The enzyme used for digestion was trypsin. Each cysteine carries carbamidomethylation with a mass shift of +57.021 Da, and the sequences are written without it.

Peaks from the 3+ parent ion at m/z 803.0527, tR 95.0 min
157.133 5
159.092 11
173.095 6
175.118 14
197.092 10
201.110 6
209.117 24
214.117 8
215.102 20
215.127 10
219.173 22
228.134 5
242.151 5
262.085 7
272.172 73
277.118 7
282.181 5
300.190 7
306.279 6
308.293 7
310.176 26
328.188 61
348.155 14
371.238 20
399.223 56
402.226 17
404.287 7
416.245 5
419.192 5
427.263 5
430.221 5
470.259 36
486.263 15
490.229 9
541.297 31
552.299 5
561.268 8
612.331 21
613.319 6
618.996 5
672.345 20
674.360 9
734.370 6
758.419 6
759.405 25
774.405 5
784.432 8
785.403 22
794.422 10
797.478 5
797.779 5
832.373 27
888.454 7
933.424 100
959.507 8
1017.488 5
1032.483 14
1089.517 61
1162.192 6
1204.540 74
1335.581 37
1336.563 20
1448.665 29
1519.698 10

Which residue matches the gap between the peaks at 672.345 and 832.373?
The step is 160.028; cysteine (C) with carbamidomethylation has residue mass 160.031 and matches it.

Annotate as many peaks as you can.
933.424 y7, 1204.540 y10, 272.172 y2, 328.188 b3, 1089.517 y9, 399.223 b4, 1335.581 y11, 470.259 b5, 541.297 b6, 1448.665 y12, 832.373 y6, 310.176 b3-H2O, 759.405 b8, 612.331 b7, 215.102 b2, 371.238 y3, 672.345 y5, 486.263 y4, 348.155 internal AFE, 175.118 y1, 1032.483 y8, 159.092 imm W, 197.092 b2-H2O, 1519.698 y13, 214.117 internal AAA, 300.190 a3, 888.454 b9, 262.085 internal TC, 277.118 internal FE, 419.192 internal AAFE

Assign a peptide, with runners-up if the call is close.
(+42.01)-ATIAAAAFEALMDGVTCWDVPR (very strong)